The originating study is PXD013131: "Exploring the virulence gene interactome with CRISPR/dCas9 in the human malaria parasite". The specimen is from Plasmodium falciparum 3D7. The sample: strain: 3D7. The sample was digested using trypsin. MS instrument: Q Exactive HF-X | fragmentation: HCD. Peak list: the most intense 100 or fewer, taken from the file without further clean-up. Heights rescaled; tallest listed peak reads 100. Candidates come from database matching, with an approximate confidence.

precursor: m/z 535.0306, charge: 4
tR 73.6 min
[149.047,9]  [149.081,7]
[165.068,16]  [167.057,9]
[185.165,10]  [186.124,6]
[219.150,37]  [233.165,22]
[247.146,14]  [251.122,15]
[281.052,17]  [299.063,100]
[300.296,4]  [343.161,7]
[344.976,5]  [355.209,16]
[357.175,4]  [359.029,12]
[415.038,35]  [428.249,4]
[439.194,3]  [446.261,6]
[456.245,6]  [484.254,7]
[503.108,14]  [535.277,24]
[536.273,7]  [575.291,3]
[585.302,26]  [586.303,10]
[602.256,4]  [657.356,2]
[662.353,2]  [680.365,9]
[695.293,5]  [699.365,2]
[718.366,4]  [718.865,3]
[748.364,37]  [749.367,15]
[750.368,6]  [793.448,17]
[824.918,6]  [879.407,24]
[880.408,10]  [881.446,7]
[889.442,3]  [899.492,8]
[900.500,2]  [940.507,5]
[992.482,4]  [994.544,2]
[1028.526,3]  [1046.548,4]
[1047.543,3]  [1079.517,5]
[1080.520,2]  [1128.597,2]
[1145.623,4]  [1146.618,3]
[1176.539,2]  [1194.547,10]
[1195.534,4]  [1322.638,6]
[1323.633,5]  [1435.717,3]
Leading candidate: VFLENVIKDSIMYTEHAK
How sure: 99%
Also possible: none in contention
Modifications: none | Monoisotopic mass: 2136.0925 Da | Precursor mass error: +0.4 ppm | From protein: Histone H4 (PF3D7_1105000, Q8IIV2) | Position in protein: 61-78 | Observed mass: 2136.093 Da | Residues the ladder does not order: V1-F2, N5-V6, H16-K18
Peaks accounted for: 219.15 a_2, 247.15 b_2, 343.16 int ENV, 355.21 y_3, 357.18 int LEN, 439.19 int TEHA, 456.25 int LENV, 484.25 y_4, 585.30 y_5, 586.30 y_5 isotope, 718.37 y_12(2+), 718.87 y_12(2+) isotope, 748.36 y_6, 749.37 y_6 isotope, 750.37 y_6 2nd isotope, 824.92 y_14(2+), 879.41 y_7, 880.41 y_7 isotope, 889.44 y_15(2+), 992.48 y_8, 1079.52 y_9, 1080.52 y_9 isotope, 1128.60 b_10-17, 1145.62 b_10, 1146.62 b_10 isotope, 1176.54 y_10-18, 1194.55 y_10, 1322.64 y_11, 1323.63 y_11 isotope, 1435.72 y_12